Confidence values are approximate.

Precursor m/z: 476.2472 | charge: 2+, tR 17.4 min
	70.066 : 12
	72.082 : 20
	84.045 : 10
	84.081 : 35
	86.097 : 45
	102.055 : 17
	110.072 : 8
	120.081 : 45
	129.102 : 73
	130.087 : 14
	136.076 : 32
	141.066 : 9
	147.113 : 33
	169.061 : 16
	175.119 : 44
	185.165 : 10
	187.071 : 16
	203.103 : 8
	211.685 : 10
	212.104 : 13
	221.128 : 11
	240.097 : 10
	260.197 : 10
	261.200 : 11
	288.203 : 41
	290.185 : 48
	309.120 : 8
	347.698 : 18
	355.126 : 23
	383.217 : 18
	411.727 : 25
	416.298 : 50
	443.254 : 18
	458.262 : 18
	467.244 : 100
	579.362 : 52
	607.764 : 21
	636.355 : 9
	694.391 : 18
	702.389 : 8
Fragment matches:
175.119,y1
288.203,y2
416.298,y3
579.362,y4
290.185,y4++
694.391,y5
347.698,y5++
383.217,y6++
411.727,y7++
187.071,b2
169.061,b2-H2O
240.097,b3-H2O
355.126,b4-H2O
102.055,a1
467.244,p-H2O++
84.045,immonium E-H2O
84.081,immonium K-NH3
86.097,immonium L/I
136.076,immonium Y
Ranked matches:
* EGADYKLR (99%)
Precursor mass error: -2.4 ppm; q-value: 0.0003; Protein match: Titin (Ttn, A2ASS6); Organism: Mus musculus

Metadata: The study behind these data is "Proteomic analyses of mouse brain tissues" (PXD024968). Sample from Mus musculus. Digested with trypsin. Mass spectrometer Q Exactive HF, fragmentation HCD.